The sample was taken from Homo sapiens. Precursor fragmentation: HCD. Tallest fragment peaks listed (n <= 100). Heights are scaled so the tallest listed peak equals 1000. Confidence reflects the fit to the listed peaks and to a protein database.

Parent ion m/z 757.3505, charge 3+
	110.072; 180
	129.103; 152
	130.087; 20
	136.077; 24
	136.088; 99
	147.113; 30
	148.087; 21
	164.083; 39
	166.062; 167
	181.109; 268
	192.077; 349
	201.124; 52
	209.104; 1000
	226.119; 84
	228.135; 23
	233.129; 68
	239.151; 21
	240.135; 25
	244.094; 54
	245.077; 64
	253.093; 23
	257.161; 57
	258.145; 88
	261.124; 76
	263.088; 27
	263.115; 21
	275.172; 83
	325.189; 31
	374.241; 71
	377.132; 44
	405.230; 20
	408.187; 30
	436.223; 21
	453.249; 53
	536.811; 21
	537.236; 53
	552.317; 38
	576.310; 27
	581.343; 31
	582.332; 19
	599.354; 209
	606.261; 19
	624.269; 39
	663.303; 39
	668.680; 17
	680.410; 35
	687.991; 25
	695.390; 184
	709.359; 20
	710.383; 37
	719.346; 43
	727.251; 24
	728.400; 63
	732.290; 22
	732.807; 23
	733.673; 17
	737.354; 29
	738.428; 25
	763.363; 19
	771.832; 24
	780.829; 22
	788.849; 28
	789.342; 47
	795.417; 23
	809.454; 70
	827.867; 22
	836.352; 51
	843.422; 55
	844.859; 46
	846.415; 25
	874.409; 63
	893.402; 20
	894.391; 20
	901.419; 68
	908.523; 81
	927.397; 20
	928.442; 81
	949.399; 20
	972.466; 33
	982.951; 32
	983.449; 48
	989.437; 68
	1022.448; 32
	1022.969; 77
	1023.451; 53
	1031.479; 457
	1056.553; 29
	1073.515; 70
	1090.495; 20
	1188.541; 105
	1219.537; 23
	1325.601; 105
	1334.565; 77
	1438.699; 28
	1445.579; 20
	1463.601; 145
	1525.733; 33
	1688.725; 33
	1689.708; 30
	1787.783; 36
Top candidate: AHPYFESLHDTEDEPQVQK [very high]
Modifications: none
Calculated mass: 2269.0287 Da
Explained intensity: 62%
Organism: Homo sapiens
Measured neutral mass: 2269.030 Da
Assigned peaks: 110.07 Imm-H, 129.10 y1-H2O, 130.09 y1-NH3, 136.08 Imm-Y, 147.11 y1, 181.11 a2, 201.12 internal-SL, 209.10 b2, 226.12 internal-PQ, 228.14 internal-QV, 233.13 internal-PY-CO, 245.08 internal-ED, 253.09 internal-HD, 257.16 y2-H2O, 258.15 y2-NH3, 261.12 internal-PY, 275.17 y2, 325.19 internal-PQV, 374.24 y3, 453.25 internal-PQVQ, 537.24 internal-PYFE, 582.33 y5-NH3, 599.35 y5, 624.27 internal-PYFES, 663.30 y11^2, 687.99 y17^3, 710.38 y6-H2O, 728.40 y6, 733.67 y18^3, 737.35 internal-PYFESL, 763.36 y13^2, 771.83 b13^2, 836.35 b14^2, 843.42 y7, 901.42 y15^2, 972.47 y8, 982.95 y16^2, 983.45 y16^2 isotope, 989.44 b17-H2O^2, 1022.97 y17-NH3^2, 1031.48 y17^2, 1073.52 y9, 1188.54 y10, 1325.60 y11, 1438.70 y12